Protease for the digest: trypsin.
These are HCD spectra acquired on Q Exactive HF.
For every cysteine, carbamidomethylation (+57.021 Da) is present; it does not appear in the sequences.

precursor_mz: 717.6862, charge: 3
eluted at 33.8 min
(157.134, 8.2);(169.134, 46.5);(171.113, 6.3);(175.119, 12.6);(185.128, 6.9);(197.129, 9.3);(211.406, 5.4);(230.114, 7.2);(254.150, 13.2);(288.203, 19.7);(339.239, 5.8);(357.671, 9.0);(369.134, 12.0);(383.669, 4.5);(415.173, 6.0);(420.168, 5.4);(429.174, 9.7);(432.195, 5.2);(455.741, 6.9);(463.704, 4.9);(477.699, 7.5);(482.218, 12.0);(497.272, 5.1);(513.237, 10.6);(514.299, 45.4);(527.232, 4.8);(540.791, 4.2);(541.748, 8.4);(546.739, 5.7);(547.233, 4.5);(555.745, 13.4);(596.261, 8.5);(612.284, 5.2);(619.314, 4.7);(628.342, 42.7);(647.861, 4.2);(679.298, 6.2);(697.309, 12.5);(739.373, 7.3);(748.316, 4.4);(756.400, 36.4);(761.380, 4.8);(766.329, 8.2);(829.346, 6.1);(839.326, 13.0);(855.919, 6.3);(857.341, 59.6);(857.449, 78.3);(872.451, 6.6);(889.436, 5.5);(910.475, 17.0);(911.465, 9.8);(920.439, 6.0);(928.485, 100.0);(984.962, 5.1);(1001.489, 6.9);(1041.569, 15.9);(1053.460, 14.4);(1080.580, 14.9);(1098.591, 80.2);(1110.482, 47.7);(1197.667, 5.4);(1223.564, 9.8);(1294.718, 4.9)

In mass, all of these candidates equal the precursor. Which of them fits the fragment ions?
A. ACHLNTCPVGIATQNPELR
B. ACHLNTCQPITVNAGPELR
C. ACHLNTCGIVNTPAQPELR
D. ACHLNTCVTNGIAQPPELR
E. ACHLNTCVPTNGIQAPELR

ACHLNTCPVGIATQNPELR, listed as A.

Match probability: 0.99
Annotation:
- 157.13: internal IA-CO
- 169.13: internal PV-CO
- 171.11: internal GI
- 175.12: y1
- 185.13: internal IA
- 197.13: internal PV
- 230.11: internal TQ
- 254.15: internal PVG
- 288.20: y2
- 369.13: b3
- 420.17: b7-H2O++
- 429.17: b7++
- 455.74: y8-H2O++
- 477.70: b8++
- 482.22: b4
- 497.27: y4-NH3
- 514.30: y4
- 527.23: b9++
- 540.79: y10-H2O++
- 546.74: b10-H2O++
- 547.23: b10-NH3++
- 555.75: b10++
- 596.26: b5
- 612.28: b11++
- 628.34: y5
- 647.86: y12++
- 679.30: b6-H2O
- 697.31: b6
- 739.37: y6-NH3
- 756.40: y6
- 829.35: a7
- 839.33: b7-H2O
- 857.34: b7
- 857.45: y7
- 910.48: y8-H2O
- 911.47: y8-NH3
- 928.49: y8
- 1041.57: y9
- 1053.46: b9
- 1080.58: y10-H2O
- 1098.59: y10
- 1110.48: b10
- 1197.67: y11
- 1223.56: b11
- 1294.72: y12